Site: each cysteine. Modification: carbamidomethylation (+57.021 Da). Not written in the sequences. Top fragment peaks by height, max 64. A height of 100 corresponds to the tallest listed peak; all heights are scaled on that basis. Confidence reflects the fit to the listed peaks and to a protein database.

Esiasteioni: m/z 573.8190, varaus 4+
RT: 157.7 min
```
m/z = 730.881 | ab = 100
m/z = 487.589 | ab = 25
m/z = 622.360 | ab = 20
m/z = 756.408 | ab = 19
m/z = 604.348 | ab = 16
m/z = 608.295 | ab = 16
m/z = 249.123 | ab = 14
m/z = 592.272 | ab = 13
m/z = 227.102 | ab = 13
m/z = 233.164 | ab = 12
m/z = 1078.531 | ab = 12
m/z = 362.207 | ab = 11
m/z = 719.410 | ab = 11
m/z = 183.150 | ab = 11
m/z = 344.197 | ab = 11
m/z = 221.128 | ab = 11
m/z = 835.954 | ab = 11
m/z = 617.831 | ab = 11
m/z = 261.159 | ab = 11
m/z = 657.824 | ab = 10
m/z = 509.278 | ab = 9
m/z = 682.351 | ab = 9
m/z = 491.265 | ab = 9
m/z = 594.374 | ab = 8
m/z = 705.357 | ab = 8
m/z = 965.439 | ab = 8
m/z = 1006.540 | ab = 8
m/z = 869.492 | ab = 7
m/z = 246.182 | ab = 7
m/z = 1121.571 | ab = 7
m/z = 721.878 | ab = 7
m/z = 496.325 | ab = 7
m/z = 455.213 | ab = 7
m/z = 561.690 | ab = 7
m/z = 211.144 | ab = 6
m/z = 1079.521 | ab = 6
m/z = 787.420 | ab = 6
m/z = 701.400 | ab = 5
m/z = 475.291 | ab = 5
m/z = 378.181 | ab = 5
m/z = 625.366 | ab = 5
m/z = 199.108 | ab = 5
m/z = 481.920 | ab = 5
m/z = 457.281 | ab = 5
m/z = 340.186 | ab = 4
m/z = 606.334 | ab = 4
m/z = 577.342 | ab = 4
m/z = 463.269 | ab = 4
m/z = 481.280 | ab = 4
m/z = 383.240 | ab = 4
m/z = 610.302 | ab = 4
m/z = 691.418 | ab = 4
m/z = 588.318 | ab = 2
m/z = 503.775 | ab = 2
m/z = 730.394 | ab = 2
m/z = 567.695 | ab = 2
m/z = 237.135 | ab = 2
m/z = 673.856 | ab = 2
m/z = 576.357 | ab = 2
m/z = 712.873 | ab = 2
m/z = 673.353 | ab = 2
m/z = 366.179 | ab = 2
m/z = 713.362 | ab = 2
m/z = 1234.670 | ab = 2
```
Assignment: LFTFLPLPEIDHIMQ[+0.9840]LHVK, very high, 99%
Error: +3.5 ppm
Explained intensity: 80%
Backbone bonds with an ion: 16 of 18
Taxon: Homo sapiens
Neutral mass: 2291.247 Da
Ion assignments:
- y2 +VK, 246.182
- y3 +H, 383.240
- y4 +L, 496.325
- y5 +Q[+0.9840], 625.366
- y6 +M, 756.408
- y7 +I, 869.492
- y8 +H, 1006.540
- y8(2+), 503.775
- y9 +D, 1121.571
- y10 +I, 1234.670
- y10(2+), 617.831
- y11(2+) +E, 682.351
- y12(2+) +P, 730.881
- y12(3+), 487.589
- y13(2+) +L, 787.420
- y14(2+) +P, 835.954
- b2 +LF, 261.159
- b3 +T, 362.207
- b4 +F, 509.278
- b5 +L, 622.360
- b6 +P, 719.410
- y11-18(2+), 673.353
- y12-18(2+), 721.878
- b3-18, 344.197
- b4-18, 491.265
- b5-18, 604.348
- b6-18, 701.400
- a2, 233.164
- a4, 481.280
- a6, 691.418
- int LP-28, 183.150
- int PE-28, 199.108
- int LP, 211.144
- int FT-28, 221.128
- int PE, 227.102
- int HV, 237.135
- int FT, 249.123
- int LPE, 340.186
- int IDH, 366.179
- int PEID, 455.213
- int PEIDH, 592.272
- int PEIDHI, 705.357
- y11-18(2+) 13C, 673.856

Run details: The specimen is from Homo sapiens. Conditions of this sample: run type: fraction series; material: cell lysate tryptic digest; method: 2D SCX-RP UHPLC-MS/MS, long gradients; fraction: SCX 500 mM salt step. Peptides were generated by digestion with trypsin. Fragmentation was carried out by HCD.